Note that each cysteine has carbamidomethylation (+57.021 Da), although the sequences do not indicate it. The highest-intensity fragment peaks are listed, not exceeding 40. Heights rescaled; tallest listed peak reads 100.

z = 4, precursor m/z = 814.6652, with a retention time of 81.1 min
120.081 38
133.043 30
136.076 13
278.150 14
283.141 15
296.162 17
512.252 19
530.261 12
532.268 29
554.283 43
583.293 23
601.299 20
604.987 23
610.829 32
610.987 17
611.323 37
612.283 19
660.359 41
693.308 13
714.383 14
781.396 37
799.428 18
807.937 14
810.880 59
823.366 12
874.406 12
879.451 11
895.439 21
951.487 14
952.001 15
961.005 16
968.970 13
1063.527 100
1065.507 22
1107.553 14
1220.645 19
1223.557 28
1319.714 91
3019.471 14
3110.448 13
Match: LSYHQHILDIVPPTFSALCPANPTCIYK
Assignment confidence: 90%
PTMs: only the fixed ones
Chemical formula: C149H227N37O41S2
Calculated mass: 3254.6257 Da
Explained intensity: 72%
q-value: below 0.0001
Protein match: Nuclear cap-binding protein subunit 1 (Ncbp1, Q3UYV9)
Protein positions: 459-486
Species: Mus musculus
Order not shown by the fragments: L1-I7, L8-D9, P12-T14, F15-L18, P20-A21, P23-T24, C25-K28
What each peak is:
120.081 38 immonium F
133.043 30 immonium C(cam)
136.076 13 immonium Y
278.150 14 internal-PPT-H2O
283.141 15 internal-PAN
296.162 17 internal-PPT
512.252 19 ?
530.261 12 internal-PPTFS
532.268 29 y9²⁺
554.283 43 b9²⁺
583.293 23 y4
601.299 20 internal-PPTFSA
604.987 23 ?
610.829 32 b10²⁺
610.987 17 ?
611.323 37 ?
612.283 19 y10²⁺
660.359 41 b11²⁺
693.308 13 ?
714.383 14 ?
781.396 37 y6
799.428 18 b14-NH3²⁺
807.937 14 b14²⁺
810.880 59 ?
823.366 12 ?
874.406 12 ?
879.451 11 b7
895.439 21 y7
951.487 14 ?
952.001 15 b17-NH3²⁺
961.005 16 ?
968.970 13 y17²⁺
1063.527 100 y9
1065.507 22 ?
1107.553 14 b9
1220.645 19 b10
1223.557 28 y10
1319.714 91 b11
3019.471 14 ?
3110.448 13 ?

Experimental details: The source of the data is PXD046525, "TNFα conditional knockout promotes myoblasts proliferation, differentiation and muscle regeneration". Sample species: Mus musculus. Proteins were subjected to digestion with trypsin. Instrument and fragmentation method: Orbitrap Exploris 480, HCD.